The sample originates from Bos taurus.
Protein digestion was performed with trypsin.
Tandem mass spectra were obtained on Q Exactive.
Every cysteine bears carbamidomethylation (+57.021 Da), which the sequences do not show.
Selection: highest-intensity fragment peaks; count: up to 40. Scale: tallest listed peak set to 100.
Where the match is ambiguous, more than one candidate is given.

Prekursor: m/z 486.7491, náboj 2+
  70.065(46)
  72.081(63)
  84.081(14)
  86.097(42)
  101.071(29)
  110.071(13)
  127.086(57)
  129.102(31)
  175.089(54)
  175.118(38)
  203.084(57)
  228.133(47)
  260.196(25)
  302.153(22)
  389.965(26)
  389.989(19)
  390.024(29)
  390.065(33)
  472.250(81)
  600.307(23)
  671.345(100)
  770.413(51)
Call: AMVAQPAER (confident, 99%)
Mods: none | Theoretical neutral mass: 971.4859 Da | Matched intensity: 63% | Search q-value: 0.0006 | Protein: Niban apoptosis regulator 1 (NIBAN1, F1N2F1) | Location: 434-442 | Order not shown by the fragments: A1-M2, P6-E8
Explained peaks:
  70.065(46) imm P
  72.081(63) imm V
  84.081(14) n/a
  86.097(42) n/a
  101.071(29) imm Q
  110.071(13) n/a
  127.086(57) n/a
  129.102(31) n/a
  175.089(54) a2
  175.118(38) y1
  203.084(57) b2
  228.133(47) n/a
  260.196(25) n/a
  302.153(22) b3
  389.965(26) n/a
  389.989(19) n/a
  390.024(29) n/a
  390.065(33) n/a
  472.250(81) y4
  600.307(23) y5
  671.345(100) y6
  770.413(51) y7